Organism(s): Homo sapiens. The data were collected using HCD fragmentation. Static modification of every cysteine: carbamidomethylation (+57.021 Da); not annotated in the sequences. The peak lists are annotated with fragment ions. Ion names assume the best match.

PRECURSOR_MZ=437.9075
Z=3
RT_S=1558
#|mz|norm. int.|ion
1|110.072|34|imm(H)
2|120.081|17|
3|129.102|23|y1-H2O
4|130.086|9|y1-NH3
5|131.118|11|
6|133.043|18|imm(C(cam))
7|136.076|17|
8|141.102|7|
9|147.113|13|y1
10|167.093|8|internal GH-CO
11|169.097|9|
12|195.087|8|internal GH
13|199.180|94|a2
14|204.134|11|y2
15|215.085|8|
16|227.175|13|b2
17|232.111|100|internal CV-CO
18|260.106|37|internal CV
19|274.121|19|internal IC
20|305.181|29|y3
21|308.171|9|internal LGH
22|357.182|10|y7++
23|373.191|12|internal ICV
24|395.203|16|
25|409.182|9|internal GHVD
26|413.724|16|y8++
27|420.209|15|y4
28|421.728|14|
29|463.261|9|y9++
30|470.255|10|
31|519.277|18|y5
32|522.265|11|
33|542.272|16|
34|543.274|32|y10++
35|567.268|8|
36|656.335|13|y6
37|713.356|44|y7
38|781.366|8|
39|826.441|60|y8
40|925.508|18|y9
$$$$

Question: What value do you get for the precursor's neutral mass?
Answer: 1310.701 Da, the result of (m/z minus 1.00728) times 3.

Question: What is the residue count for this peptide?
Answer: The peptide is 12 residues long.

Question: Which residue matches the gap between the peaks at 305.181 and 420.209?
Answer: The observed gap, 115.028, agrees with the residue mass of aspartate (D), 115.027.

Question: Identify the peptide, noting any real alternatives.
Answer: IICVLGHVDTGK
Match probability: 99%
Competing matches: n/a

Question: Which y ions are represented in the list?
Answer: y1, y2, y3, y4, y5, y6, y7, y8, y9 and y10.

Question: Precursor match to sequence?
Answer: The calculated value is m/z 437.9078, and the resulting error is -0.8 ppm.

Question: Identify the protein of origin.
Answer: Eukaryotic translation initiation factor 5B (EIF5B, O60841), residues 633 to 644.